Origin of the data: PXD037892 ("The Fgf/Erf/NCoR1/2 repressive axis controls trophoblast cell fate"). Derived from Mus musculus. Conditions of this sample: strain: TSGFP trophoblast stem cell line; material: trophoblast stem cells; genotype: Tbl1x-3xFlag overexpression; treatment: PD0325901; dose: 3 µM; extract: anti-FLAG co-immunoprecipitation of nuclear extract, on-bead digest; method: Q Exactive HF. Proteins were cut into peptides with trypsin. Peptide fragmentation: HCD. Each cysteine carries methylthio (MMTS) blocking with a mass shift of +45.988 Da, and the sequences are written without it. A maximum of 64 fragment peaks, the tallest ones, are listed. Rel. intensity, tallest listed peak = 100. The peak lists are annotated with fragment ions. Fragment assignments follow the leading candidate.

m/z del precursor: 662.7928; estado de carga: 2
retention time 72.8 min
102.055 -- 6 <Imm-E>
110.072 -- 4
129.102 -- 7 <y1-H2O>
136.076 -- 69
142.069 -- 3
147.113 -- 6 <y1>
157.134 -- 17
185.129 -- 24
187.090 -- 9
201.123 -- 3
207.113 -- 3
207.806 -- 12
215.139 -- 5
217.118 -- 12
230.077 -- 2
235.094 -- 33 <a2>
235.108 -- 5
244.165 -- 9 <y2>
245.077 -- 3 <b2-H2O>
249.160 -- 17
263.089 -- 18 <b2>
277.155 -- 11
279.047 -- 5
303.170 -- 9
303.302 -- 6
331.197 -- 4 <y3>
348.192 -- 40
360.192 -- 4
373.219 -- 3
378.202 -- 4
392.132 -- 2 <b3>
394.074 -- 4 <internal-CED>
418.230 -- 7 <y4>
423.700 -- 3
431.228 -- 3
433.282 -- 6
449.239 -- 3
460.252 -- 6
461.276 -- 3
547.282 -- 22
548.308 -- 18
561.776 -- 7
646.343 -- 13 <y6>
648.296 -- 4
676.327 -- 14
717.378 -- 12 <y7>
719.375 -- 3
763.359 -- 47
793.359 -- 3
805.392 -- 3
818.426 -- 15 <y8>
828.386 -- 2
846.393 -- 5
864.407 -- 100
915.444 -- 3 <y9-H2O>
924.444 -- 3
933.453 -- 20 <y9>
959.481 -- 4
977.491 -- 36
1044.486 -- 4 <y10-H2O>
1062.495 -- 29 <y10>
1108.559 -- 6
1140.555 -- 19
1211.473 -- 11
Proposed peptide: LCEDTAVESSPK
How sure: 0.99
Error: +1.8 ppm
Share of listed intensity explained: 25%
Bond coverage: 9 of 11
Order not shown by the fragments: L1-C2, V7-E8